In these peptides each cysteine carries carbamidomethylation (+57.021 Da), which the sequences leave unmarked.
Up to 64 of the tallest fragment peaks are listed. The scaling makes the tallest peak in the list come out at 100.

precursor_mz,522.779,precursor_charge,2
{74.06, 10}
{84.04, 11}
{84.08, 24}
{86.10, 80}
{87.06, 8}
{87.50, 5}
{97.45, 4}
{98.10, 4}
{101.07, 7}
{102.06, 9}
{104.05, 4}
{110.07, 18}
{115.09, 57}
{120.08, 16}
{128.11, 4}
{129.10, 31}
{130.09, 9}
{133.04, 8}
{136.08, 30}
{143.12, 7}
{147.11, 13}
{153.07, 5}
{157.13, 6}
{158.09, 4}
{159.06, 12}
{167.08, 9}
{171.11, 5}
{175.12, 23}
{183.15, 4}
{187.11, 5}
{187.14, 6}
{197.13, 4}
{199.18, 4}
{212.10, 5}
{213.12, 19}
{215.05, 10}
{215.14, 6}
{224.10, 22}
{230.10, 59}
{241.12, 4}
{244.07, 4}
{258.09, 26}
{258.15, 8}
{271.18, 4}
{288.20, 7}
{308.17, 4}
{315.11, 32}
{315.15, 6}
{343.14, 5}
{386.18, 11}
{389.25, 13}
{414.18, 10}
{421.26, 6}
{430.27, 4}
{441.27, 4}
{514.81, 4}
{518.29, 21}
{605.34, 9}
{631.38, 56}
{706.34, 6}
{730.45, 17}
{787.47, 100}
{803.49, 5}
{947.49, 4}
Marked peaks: 175.12: y(1) +R | 288.20: y(2) +I | 389.25: y(3) +T | 518.29: y(4) +E | 631.38: y(5) +L | 730.45: y(6) +V | 787.47: y(7) +G | 258.09: b(2) +[Delta:H(2)C(2)]-AC | 315.11: b(3) +G | 414.18: b(4) +V | 158.09: y(1)-17 | 271.18: y(2)-17 | 230.10: a(2) | 386.18: a(4) | 187.14: int TI-28 | 197.13: int TI-18 | 215.14: int TI | 74.06: immonium T | 84.04: immonium E-18 | 86.10: immonium L/I | 102.06: immonium E | 133.04: immonium C(cam)
Assignment: [Delta:H(2)C(2)]-ACGVLETIR
ID confidence: fairly confident
Mods: an acetaldehyde adduct on the N-terminus
Monoisotopic mass: 1043.5434 Da
Backbone bonds with an ion: 7 of 8
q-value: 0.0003
Stretches of unproven order: A1-C2

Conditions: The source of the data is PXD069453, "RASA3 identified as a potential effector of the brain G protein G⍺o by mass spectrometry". Sample source (organism): Mus musculus. The sample: material: whole brain lysate immunoprecipitate; treatment: control IgG IP; extract: gel plug in-gel tryptic digest. Peptides were produced with trypsin as the protease. Mass spectrometer Q Exactive Plus, fragmentation HCD.